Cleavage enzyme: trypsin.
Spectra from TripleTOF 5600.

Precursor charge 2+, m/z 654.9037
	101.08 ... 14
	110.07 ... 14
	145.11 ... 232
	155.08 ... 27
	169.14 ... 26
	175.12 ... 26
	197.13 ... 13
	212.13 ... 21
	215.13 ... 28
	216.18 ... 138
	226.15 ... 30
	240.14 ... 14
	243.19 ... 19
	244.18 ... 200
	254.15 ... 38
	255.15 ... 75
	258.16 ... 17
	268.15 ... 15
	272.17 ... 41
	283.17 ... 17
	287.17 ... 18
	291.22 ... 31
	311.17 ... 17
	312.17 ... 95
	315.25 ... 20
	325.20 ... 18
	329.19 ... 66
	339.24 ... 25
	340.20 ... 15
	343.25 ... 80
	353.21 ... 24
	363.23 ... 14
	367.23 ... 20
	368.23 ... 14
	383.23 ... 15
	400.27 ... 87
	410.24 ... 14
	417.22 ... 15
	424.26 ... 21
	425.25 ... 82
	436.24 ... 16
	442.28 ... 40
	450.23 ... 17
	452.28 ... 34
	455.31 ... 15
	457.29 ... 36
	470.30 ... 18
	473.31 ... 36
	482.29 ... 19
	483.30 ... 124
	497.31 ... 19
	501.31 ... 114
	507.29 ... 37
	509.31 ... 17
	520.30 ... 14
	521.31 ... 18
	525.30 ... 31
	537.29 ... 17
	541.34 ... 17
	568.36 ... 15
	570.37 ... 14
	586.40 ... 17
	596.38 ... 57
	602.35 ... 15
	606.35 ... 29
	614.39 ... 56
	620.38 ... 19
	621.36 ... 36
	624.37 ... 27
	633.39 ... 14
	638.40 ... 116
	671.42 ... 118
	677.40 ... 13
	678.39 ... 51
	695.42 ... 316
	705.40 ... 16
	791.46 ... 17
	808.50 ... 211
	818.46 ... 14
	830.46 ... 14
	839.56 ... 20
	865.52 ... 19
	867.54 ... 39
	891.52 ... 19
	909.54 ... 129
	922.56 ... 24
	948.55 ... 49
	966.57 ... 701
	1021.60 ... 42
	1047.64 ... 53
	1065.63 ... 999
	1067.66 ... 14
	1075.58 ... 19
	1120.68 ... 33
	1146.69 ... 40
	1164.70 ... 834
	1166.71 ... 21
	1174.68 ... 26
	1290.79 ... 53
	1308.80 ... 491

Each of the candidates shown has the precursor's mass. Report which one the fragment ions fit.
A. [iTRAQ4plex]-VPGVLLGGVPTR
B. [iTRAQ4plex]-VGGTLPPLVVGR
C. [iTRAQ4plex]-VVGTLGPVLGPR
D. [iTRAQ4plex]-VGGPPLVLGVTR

Answer: C

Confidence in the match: 0.99
Peak annotations: 1065.63 is y11, 966.57 is y10, 1308.80 is precursor, 695.42 is y7, 145.11 is cleaved tag, 808.50 is y8, 244.18 is b1, 216.18 is a1, 909.54 is y9, 483.30 is b4-H2O, 671.42 is b6, 638.40 is y6, 501.31 is b4, 312.17 is y3-NH3, 400.27 is b3, 425.25 is y4-NH3, 343.25 is b2, 255.15 is y2-NH3, 329.19 is y3, 596.38 is b5-H2O, 614.39 is b5, 1047.64 is y11-H2O, 678.39 is y7-NH3, 948.55 is y10-H2O, 272.17 is y2, 442.28 is y4, 867.54 is b8, 254.15 is int. GPV, 621.36 is y6-NH3, 473.31 is a4, 175.12 is y1, 315.25 is a2, 367.23 is int. LGPV, 791.46 is y8-NH3, 541.34 is y5, 197.13 is int. PV